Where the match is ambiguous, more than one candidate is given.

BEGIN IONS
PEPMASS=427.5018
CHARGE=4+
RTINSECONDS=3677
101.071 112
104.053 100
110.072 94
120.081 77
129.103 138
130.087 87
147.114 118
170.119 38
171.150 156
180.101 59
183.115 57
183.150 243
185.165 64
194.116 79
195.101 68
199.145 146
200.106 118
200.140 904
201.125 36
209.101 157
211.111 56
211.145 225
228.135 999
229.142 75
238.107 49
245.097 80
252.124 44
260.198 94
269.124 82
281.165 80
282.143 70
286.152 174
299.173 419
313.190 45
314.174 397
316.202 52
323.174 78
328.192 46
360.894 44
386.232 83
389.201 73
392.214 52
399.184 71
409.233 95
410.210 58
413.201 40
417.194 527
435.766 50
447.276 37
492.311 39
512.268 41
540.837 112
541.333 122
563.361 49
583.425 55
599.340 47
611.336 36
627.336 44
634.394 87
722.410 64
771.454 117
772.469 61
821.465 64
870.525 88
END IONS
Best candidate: ERMPLPLVHAFGVLK, probability 98%
Modifications: none; Elemental formula: C80H131N21O18S; Calculated mass: 1705.9702 Da; Organism: Saccharomyces cerevisiae; Residues the ladder does not order: E1-R2, P4-L5, F11-V13
Fragment assignments: 104.053: M immonium; 110.072: H immonium; 120.081: F immonium; 129.103: y1-H2O; 130.087: y1-NH3; 147.114: y1; 209.101: b3++; 260.198: y2; 269.124: b2-NH3; 286.152: b2; 314.174: b5++; 360.894: y10+++; 386.232: y7++; 389.201: a3; 399.184: b3-H2O; 417.194: b3; 435.766: y8++; 447.276: internal-PLVH; 492.311: y9++; 540.837: y10++; 563.361: y5; 599.340: a5; 627.336: b5; 634.394: y6; 771.454: y7; 870.525: y8

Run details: Source species: Saccharomyces cerevisiae. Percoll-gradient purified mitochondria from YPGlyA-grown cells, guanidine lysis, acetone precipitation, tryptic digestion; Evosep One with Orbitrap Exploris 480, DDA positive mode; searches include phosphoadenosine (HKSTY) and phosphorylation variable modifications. The sample: material: mitochondria; genotype: wild type; method: Orbitrap Exploris 480, DDA positive mode. Protease for the digest: trypsin. Note that fragmentation was by HCD.